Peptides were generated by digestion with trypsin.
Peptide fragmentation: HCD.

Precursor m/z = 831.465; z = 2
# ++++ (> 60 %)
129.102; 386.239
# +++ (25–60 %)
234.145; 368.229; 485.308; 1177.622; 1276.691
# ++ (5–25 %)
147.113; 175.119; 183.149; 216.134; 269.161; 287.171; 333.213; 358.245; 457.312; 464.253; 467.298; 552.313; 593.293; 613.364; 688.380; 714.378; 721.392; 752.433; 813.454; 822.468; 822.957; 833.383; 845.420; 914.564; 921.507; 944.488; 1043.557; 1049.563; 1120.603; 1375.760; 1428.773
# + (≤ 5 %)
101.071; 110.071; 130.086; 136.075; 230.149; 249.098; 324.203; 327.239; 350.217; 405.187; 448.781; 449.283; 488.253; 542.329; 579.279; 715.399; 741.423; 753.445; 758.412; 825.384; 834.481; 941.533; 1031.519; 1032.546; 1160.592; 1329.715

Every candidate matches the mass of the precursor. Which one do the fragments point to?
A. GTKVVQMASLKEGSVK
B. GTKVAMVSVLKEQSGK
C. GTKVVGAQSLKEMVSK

C, sequence GTKVVGAQSLKEMVSK.

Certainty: high
Fragment matches: {"immonium Q": 101.071, "y1-H2O": 129.102, "y1-NH3": 130.086, "y1": 147.113, "y2-H2O": 216.134, "TK internal": 230.149, "y2": 234.145, "b3-H2O": 269.161, "b3": 287.171, "KVV internal": 327.239, "y3": 333.213, "a4": 358.245, "b4-H2O": 368.229, "b4": 386.239, "a5": 457.312, "y4": 464.253, "b5-H2O": 467.298, "b5": 485.308, "KEMV internal": 488.253, "b6": 542.329, "y5": 593.293, "b7": 613.364, "y13^2+": 688.380, "y6": 721.392, "b8": 741.423, "y14^2+": 752.433, "b15^2+": 758.412, "p-H2O^2+": 822.468, "p-NH3^2+": 822.957, "y7": 834.481, "y8": 921.507, "b10": 941.533, "y9-NH3": 1032.546, "y9": 1049.563, "y10": 1120.603, "y11-NH3": 1160.592, "y11": 1177.622, "y12": 1276.691, "b13": 1329.715, "y13": 1375.760, "b14": 1428.773}